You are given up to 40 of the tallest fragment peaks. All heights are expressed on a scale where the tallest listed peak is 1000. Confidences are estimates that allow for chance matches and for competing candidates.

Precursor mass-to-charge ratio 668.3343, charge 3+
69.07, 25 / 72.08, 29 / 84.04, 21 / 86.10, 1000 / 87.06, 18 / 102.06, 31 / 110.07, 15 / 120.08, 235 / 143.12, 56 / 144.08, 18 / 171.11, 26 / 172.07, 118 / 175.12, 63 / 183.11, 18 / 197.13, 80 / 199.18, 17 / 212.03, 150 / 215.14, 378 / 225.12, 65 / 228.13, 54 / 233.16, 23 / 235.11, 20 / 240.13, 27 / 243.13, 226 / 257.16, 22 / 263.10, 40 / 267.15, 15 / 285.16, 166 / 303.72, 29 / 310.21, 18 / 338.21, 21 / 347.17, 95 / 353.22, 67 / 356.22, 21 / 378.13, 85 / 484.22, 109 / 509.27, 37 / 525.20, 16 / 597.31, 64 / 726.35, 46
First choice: ELINGIFDDFIELHGDR
Reliability: 90%
Other contenders: none
Mods: none
Theoretical neutral mass: 2001.9796 Da
Mass error: +0.7 ppm
Explained intensity: 85%
Backbone bonds with an ion: 7 of 16
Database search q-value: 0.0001
Protein: acetyl-CoA carboxytransferase (R53137_KAKDMLNK_00833, A0ABN9YUF3)
Protein positions: 31-47
Observed mass: 2001.981 Da
Identified fragments:
84.04  E-H2O immonium
86.10  L/I immonium
87.06  N immonium
102.06  a1
110.07  H immonium
120.08  F immonium
143.12  GI-CO internal
144.08  NG-CO internal
171.11  GI internal
172.07  NG internal
175.12  y1
215.14  a2
225.12  b2-H2O
228.13  IN internal
235.11  FD-CO internal
243.13  b2
263.10  FD internal
285.16  ING internal
338.21  b3-H2O
347.17  y3
356.22  b3
378.13  FDD internal
484.22  y4
509.27  b5-H2O
525.20  FDDF internal
597.31  y5
726.35  y6

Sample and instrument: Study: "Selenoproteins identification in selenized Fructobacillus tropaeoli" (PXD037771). The origin of the sample is Fructobacillus tropaeoli. Sample conditions: strain: CRL 2034; material: cell-free extract; medium: MRSf; time: 24 h growth; extract: size-exclusion chromatography selenium peak fraction, trypsin digest. The proteins were cleaved with trypsin. The peptide ions were fragmented by HCD; the mass spectrometer was Q Exactive HF.